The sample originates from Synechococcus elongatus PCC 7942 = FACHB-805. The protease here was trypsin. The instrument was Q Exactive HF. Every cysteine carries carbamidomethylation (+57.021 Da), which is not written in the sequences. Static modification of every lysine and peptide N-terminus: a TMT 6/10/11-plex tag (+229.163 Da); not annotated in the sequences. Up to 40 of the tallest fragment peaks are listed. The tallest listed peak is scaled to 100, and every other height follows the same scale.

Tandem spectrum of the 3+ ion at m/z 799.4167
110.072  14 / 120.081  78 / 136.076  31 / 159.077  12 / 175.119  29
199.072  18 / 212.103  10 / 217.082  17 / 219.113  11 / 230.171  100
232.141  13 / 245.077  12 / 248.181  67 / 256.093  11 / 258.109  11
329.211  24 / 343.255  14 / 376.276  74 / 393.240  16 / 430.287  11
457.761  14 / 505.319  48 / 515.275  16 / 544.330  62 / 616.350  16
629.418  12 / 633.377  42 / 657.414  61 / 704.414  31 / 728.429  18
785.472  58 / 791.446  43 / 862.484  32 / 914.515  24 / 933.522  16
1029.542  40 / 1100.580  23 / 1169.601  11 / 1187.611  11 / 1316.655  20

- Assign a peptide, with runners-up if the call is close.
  {"LSNLQEDASEFAASAQEK": "99%"}

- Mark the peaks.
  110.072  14 [unassigned] / 120.081  78 [Imm-F] / 136.076  31 [unassigned] / 159.077  12 [AS internal] / 175.119  29 [unassigned]
199.072  18 [SE-18 internal] / 212.103  10 [unassigned] / 217.082  17 [SE internal] / 219.113  11 [FA internal] / 230.171  100 [whole tag]
232.141  13 [unassigned] / 245.077  12 [ED internal] / 248.181  67 [unassigned] / 256.093  11 [unassigned] / 258.109  11 [QE internal]
329.211  24 [unassigned] / 343.255  14 [b1] / 376.276  74 [y1] / 393.240  16 [unassigned] / 430.287  11 [b2]
457.761  14 [unassigned] / 505.319  48 [y2] / 515.275  16 [unassigned] / 544.330  62 [b3] / 616.350  16 [y3-17]
629.418  12 [a4] / 633.377  42 [y3] / 657.414  61 [b4] / 704.414  31 [y4] / 728.429  18 [unassigned]
785.472  58 [b5] / 791.446  43 [y5] / 862.484  32 [y6] / 914.515  24 [b6] / 933.522  16 [y7]
1029.542  40 [b7] / 1100.580  23 [b8] / 1169.601  11 [b9-18] / 1187.611  11 [b9] / 1316.655  20 [b10]

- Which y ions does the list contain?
  y1, y2, y3, y4, y5, y6 and y7.

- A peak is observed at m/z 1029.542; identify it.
  The ion b7 accounts for m/z 1029.542: the first 7 residues (LSNLQED), charge 1+.

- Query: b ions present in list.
  b1, b2, b3, b4, b5, b6, b7, b8, b9 and b10.